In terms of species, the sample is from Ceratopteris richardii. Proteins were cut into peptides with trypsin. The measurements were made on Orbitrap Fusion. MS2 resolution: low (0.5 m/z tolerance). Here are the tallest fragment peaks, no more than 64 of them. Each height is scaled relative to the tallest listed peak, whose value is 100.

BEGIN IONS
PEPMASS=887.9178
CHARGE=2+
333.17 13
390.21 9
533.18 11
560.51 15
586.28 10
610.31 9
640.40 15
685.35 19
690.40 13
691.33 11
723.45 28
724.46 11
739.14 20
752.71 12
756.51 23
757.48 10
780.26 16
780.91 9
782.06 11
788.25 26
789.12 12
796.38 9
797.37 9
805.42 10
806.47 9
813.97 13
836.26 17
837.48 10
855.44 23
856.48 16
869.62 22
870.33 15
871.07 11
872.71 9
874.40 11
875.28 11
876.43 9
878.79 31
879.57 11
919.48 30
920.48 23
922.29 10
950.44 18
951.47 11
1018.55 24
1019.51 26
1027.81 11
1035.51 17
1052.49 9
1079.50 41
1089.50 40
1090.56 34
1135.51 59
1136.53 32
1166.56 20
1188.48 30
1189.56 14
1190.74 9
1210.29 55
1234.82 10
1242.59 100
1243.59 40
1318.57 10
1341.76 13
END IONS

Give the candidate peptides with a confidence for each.
  FDGNVYENLYNDALK (0.99)

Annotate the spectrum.
533.18 b5, 723.45 y6, 724.46 y6 isotope, 878.79 precursor-H2O^2+, 922.29 b8-NH3, 950.44 y8, 951.47 y8 isotope, 1035.51 b9-NH3, 1052.49 b9, 1079.50 y9, 1242.59 y10, 1243.59 y10 isotope, 1341.76 y11

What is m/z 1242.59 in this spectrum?
m/z 1242.59 is y10: the last 10 residues (YENLYNDALK), charge 1+.

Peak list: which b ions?
b5 and b9.

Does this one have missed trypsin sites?
No missed sites.